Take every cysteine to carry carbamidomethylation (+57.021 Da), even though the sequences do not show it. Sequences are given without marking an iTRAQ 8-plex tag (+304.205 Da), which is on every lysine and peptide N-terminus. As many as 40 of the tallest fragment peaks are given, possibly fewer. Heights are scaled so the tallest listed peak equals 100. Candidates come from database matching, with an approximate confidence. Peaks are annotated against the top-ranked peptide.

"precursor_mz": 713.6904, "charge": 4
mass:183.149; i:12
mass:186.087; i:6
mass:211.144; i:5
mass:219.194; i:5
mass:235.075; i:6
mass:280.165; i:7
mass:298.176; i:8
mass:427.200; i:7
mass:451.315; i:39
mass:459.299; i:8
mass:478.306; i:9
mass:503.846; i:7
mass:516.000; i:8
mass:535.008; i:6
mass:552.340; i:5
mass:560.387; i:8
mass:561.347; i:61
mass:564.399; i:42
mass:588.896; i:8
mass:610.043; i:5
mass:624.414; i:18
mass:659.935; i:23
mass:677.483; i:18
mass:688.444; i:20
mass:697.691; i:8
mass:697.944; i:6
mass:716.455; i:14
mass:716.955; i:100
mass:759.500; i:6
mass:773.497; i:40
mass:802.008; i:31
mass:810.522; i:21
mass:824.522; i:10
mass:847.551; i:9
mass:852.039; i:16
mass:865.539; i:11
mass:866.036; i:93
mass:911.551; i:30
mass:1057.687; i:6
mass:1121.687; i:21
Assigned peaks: 183.149 -> int(PL-CO) | 186.087 -> int(GQ) | 211.144 -> int(PL) | 235.075 -> int(SM[Oxidation]) | 280.165 -> int(PLS-H2O) | 298.176 -> int(PLS) | 451.315 -> y_1 | 503.846 -> b_4(2+) | 552.340 -> y_7-H2O(2+) | 560.387 -> b_5(2+) | 561.347 -> y_7(2+) | 564.399 -> y_2 | 588.896 -> b_6(2+) | 624.414 -> b_7(2+) | 659.935 -> b_8(2+) | 677.483 -> y_3 | 688.444 -> b_9(2+) | 697.691 -> precursor-CH4SO(4+) | 697.944 -> precursor-CH4SO(4+) isotope | 716.955 -> b_10(2+) | 773.497 -> b_11(2+) | 802.008 -> b_12(2+) | 824.522 -> y_4 | 847.551 -> y_5-CH4SO | 866.036 -> b_13(2+) | 911.551 -> y_5 | 1057.687 -> y_7-CH4SO | 1121.687 -> y_7
Top hit: KVAVLGAAGGIGQPLSM[Oxidation]LLK
How sure: 99%
Modifications: oxidation on M17
Chemical formula: C108[13C]21H227N32[15N]3O33S
Calculated monoisotopic mass: 2850.7497 Da
Bonds covered: 15 of 19
Organism: Phaeodactylum tricornutum
Observed mass: 2850.732 Da

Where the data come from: In terms of species, the sample is from Phaeodactylum tricornutum. Recorded for this sample: material: cells. Enzyme: trypsin. Instrument | LTQ Orbitrap Velos.